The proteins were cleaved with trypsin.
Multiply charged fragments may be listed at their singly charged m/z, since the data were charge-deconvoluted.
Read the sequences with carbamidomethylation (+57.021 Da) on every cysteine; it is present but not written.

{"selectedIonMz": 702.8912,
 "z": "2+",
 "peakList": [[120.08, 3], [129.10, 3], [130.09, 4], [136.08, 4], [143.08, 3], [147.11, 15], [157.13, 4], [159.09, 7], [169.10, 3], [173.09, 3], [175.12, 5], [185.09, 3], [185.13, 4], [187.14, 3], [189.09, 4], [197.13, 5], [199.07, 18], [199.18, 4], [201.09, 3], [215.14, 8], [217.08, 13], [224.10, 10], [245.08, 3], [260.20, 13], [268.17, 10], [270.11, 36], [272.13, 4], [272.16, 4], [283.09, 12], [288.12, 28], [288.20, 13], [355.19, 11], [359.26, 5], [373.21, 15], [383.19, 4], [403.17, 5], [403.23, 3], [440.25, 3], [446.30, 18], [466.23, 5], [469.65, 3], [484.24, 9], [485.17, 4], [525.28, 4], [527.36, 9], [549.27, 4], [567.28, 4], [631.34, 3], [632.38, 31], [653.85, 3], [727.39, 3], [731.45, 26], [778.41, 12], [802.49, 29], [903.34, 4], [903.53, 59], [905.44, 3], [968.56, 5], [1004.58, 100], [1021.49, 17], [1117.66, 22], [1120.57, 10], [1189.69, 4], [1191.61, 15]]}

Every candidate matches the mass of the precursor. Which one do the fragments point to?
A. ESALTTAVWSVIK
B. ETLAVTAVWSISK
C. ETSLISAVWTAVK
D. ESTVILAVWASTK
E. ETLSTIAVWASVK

Result: A, ESALTTAVWSVIK. b and y ions with a match: 12 for A, 1 for B, 2 for C, 2 for D and 1 for E.

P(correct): 0.99
Annotation: 129.10 is y1-18 | 130.09 is y1-17 | 147.11 is y1 | 157.13 is internal-AL-28 | 159.09 is immonium W | 173.09 is internal-TA | 185.13 is internal-AL | 187.14 is internal-LT-28 | 189.09 is a2 | 197.13 is internal-LT-18 | 199.07 is b2-18 | 215.14 is internal-LT | 217.08 is b2 | 260.20 is y2 | 270.11 is b3-18 | 272.16 is internal-SAL | 288.12 is b3 | 359.26 is y3 | 373.21 is internal-SALT | 383.19 is b4-18 | 446.30 is y4 | 484.24 is b5-18 | 632.38 is y5 | 731.45 is y6 | 802.49 is y7 | 903.53 is y8 | 1004.58 is y9 | 1117.66 is y10